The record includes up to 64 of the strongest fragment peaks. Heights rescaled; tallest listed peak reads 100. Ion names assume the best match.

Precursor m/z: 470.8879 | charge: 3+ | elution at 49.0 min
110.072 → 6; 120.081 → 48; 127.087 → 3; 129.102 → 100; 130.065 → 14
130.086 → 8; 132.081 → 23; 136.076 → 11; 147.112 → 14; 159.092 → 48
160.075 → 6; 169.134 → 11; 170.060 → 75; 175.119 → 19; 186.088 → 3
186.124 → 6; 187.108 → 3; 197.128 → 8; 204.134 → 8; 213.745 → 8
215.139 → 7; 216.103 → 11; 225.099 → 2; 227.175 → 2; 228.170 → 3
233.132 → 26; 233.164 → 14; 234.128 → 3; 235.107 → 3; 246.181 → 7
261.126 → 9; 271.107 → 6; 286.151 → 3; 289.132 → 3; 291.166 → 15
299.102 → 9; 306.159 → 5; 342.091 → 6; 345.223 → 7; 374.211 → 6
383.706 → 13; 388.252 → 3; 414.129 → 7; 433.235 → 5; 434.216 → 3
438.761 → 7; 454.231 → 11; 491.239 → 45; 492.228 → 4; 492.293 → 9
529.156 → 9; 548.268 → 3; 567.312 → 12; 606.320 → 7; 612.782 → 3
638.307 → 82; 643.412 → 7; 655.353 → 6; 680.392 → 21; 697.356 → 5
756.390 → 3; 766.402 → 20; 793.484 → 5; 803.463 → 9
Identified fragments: y(1)+ (175.119), y(3)+ (434.216), y(4)+ (491.239), y(5)+ (638.307), y(6)+ (766.402), y(6)++ (383.706), y(7)++ (433.235), y(9)++ (548.268), y(10)++ (612.782), y(2)-NH3+ (286.151), Imm-F (120.081), Imm-W (159.092)
Putative peptide: WEDDVKFGMQR
Confidence: 99%
Modifications: none
Theoretical neutral mass: 1409.6398 Da
Source protein: Lipoxygenase domain-containing protein (DPMN_013206, A0A9D4S276)
Species: Dreissena polymorpha
Measured neutral mass: 1409.642 Da
Residues the ladder does not order: M9-Q10

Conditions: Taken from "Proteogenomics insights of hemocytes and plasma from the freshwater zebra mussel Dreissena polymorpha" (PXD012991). Sample source (organism): Dreissena polymorpha. The proteins underwent trypsin digestion. MS instrument: Q Exactive.